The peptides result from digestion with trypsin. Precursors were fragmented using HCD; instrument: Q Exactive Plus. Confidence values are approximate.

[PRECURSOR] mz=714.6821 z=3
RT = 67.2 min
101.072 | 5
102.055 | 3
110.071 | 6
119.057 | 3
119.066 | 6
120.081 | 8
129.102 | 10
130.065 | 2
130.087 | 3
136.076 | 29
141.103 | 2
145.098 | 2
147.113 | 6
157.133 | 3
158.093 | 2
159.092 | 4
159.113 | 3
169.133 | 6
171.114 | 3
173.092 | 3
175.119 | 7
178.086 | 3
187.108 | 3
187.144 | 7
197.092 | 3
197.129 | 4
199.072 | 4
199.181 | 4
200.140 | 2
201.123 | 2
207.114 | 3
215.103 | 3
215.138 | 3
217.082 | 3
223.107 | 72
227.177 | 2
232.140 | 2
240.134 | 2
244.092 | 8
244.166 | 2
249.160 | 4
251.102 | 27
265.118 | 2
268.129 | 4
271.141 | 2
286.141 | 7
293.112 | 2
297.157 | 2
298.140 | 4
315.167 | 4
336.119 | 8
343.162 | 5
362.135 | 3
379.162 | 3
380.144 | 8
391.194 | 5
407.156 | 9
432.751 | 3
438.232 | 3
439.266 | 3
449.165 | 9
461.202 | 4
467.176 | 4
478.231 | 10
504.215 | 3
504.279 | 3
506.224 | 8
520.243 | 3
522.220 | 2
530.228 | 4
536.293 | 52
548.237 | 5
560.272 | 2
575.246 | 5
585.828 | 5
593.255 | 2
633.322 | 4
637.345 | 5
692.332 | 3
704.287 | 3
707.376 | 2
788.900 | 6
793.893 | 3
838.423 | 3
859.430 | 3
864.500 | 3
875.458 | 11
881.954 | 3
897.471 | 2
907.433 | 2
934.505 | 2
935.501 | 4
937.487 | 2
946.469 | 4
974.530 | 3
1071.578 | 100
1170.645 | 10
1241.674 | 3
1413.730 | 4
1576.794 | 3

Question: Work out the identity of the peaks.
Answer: y1 +R 175.119, y3 +SE 391.194, y4 +L 504.279, y5 +E 633.322, y6 +K[GG] 875.458, y6²⁺ 438.232, y7 +V 974.530, y8 +P 1071.578, y8²⁺ 536.293, y9 +V 1170.645, y9²⁺ 585.828, y10 +A 1241.674, y12 +GD 1413.730, y12²⁺ 707.376, y13 +Y 1576.794, y13²⁺ 788.900, y15²⁺ +SV 881.954, y16²⁺ +E 946.469, b2 +SY 251.102, b3 +E 380.144, b4 +S 467.176, y1-NH3 158.093, b3-H2O 362.135, b4-H2O 449.165, b5-H2O 548.237, a2 223.107, int. SV-CO 159.113, int. VP-CO 169.133, int. AV 171.114, int. SV 187.108, int. VP 197.129, int. ES-H2O 199.072, int. LS 201.123, int. ES 217.082, int. GDA 244.092, int. YE-CO 265.118, int. DAV 286.141, int. YE 293.112, int. YGD 336.119, int. GDAV 343.162, int. YGDA 407.156, int. PVK[GG] 439.266, immonium E 102.055, immonium Y 136.076

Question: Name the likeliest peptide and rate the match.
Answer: SYESVYGDAVPVK[GG]ELSER
Certainty: very high, 99%

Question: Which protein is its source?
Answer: Proteasome subunit alpha type-3 (PAG1, O23715), residues 98 to 115.

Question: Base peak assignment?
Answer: m/z 1071.578 = y8; the last 8 residues (PVKELSER), charge 1+.

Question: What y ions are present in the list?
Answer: y1, y3, y4, y5, y6, y7, y8, y9, y10, y12, y13, y15 and y16.

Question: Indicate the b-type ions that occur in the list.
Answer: b2, b3 and b4.